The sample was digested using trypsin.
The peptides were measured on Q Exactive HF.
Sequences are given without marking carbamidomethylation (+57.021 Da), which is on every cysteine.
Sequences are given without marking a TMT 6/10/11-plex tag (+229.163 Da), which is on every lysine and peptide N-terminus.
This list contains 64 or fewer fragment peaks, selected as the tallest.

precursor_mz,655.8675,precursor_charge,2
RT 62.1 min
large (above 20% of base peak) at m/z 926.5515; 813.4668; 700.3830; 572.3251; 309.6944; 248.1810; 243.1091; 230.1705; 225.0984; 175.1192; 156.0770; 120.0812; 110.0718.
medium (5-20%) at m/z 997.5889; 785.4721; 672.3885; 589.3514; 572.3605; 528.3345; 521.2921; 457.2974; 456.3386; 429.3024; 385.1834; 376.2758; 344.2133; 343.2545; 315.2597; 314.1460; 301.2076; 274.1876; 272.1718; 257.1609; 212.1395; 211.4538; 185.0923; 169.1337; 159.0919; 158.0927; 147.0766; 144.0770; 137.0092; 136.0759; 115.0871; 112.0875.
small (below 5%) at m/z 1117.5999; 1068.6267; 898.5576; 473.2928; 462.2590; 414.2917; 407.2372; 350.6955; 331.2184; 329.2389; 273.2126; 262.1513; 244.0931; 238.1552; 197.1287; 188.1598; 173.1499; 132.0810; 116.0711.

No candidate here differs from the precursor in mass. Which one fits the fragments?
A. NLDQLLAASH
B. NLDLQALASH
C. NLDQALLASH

Option A, NLDQLLAASH. Totals of matched b and y ions: 12 for A, 9 for B and 9 for C.

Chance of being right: 99%
Fragment assignments: y1 at 156.08, y2 at 243.11, y3 at 314.15, y4 at 385.18, b1 at 344.21, b2 at 457.30, b3 at 572.33, b4 at 700.38, b5 at 813.47, b6 at 926.55, b7 at 997.59, b8 at 1068.63, y2-H2O at 225.10, a2 at 429.30, a4 at 672.39, a5 at 785.47, a6 at 898.56, internal-DQ at 244.09, immonium H at 110.07, tag ion at 230.17